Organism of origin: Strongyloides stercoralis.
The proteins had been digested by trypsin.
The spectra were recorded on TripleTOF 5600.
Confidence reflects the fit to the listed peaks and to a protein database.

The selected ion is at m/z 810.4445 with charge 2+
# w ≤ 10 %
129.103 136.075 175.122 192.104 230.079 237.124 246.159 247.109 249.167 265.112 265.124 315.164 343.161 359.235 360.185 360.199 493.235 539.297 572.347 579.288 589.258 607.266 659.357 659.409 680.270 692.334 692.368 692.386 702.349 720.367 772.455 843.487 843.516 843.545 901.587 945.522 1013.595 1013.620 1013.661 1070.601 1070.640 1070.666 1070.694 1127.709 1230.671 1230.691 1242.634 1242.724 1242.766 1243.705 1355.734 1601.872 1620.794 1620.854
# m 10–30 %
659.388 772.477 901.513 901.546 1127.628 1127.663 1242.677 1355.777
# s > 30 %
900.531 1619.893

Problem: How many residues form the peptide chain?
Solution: Residue count: 16.

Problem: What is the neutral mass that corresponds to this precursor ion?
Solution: The m/z less the proton mass (1.00728), all multiplied by 2, is 1618.874 Da.

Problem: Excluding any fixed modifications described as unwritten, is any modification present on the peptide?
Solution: No.

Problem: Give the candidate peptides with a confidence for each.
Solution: {"YTLDGGIGALSNVLAR": 0.99}

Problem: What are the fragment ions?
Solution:
y1: 175.122
y2: 246.159
y3: 359.235
y5: 572.347
y6: 659.388
y7: 772.477
y8: 843.516
y9: 900.531
y10: 1013.620
y11: 1070.640
y12: 1127.663
y13: 1242.677
y14: 1355.777
b2: 265.124
b4: 493.235
b6: 607.266
b7: 720.367
b2-H2O: 247.109
b3-H2O: 360.199
b6-H2O: 589.258
b7-H2O: 702.349
a2: 237.124
a7: 692.368
p: 1619.893
DGG internal: 230.079
Y immonium: 136.075